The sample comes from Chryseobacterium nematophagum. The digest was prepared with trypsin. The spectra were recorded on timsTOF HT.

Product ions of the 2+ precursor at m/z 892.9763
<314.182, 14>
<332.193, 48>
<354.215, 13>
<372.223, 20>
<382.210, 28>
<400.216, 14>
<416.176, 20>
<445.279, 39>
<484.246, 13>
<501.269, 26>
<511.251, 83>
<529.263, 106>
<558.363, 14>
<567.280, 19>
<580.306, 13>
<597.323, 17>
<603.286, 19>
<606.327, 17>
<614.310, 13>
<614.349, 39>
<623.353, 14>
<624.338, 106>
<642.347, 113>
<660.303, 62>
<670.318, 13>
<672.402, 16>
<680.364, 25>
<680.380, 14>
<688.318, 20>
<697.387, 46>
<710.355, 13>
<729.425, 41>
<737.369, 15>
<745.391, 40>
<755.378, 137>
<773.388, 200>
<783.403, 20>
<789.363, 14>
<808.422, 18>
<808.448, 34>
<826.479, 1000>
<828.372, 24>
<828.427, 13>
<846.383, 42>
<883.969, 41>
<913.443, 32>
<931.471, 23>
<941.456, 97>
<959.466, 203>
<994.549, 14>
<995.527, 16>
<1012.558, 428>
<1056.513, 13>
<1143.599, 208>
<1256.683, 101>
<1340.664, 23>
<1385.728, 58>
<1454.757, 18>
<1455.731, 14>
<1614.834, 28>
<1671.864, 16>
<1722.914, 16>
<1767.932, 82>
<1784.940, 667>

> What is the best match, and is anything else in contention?
1. LGTGAELMWPGNIIQGK: 99%

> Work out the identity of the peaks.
{"826.479": "y8+", "1784.940": "parent+", "1012.558": "y9+", "1143.599": "y10+", "959.466": "b9+", "773.388": "b8+", "755.378": "b8-H2O+", "642.347": "b7+", "624.338": "b7-H2O+", "529.263": "b6+", "1256.683": "y11+", "941.456": "b9-H2O+", "511.251": "b6-H2O+", "1385.728": "y12+", "332.193": "y3+", "883.969": "parent-H2O++", "729.425": "y7+", "745.391": "a8+", "445.279": "y4+", "614.349": "a7+", "382.210": "b5-H2O+", "1614.834": "y15+", "501.269": "a6+", "931.471": "a9+", "1340.664": "b13+", "372.223": "a5+", "995.527": "y9-NH3+", "672.402": "y6+", "1671.864": "y16+", "400.216": "b5+", "314.182": "y3-H2O+", "623.353": "internal PGNIIQ", "558.363": "y5+", "1056.513": "b10+"}

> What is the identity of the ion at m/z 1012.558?
m/z 1012.558 is assigned as y9+, that is, the last 9 residues (WPGNIIQGK), charge 1+.

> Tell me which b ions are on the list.
b5, b6, b7, b8, b9, b10 and b13.

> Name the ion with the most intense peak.
mz=826.479; ion=y8+; description=the last 8 residues (PGNIIQGK), charge 1+

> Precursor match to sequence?
Calculated m/z 892.9718 implies an error of +5.0 ppm.